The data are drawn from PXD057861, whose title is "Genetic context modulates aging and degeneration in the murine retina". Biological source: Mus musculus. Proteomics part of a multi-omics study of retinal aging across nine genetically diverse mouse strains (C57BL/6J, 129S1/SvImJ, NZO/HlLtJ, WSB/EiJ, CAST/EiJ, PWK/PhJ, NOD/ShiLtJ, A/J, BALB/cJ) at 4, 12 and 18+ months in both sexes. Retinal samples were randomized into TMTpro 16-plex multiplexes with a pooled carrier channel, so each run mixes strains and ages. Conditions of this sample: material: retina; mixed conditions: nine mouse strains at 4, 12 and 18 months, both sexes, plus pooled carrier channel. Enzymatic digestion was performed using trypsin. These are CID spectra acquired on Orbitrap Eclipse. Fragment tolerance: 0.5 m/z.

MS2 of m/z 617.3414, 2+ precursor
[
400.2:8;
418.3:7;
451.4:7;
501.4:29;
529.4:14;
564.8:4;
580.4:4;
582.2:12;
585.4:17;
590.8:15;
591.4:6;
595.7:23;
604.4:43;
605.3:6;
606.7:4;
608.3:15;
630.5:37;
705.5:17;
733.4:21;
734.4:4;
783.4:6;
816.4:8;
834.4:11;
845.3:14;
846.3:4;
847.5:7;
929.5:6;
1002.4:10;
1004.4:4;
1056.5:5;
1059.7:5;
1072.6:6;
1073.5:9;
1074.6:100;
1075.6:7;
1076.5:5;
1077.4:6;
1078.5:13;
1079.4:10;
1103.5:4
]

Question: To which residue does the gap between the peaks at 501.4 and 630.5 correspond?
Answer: Gap: 129.1 | Match: glutamate (E) | Residue mass: 129.0

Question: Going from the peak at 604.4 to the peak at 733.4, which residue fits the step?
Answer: For a gap of 129.0, the match is glutamate (E), with residue mass 129.0.

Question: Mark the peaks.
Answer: 418.3 is b1+ | 501.4 is y4+ | 604.4 is b3+ | 605.3 is b3+ M+1 | 608.3 is parent-H2O++ | 630.5 is y5+ | 733.4 is b4+ | 734.4 is b4+ M+1 | 816.4 is y7+ | 1059.7 is b7+

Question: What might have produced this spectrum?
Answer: [+304.2071]-LADEPTQR 90%

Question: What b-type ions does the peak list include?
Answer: b1, b3, b4 and b7.

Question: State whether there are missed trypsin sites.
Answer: The peptide contains none.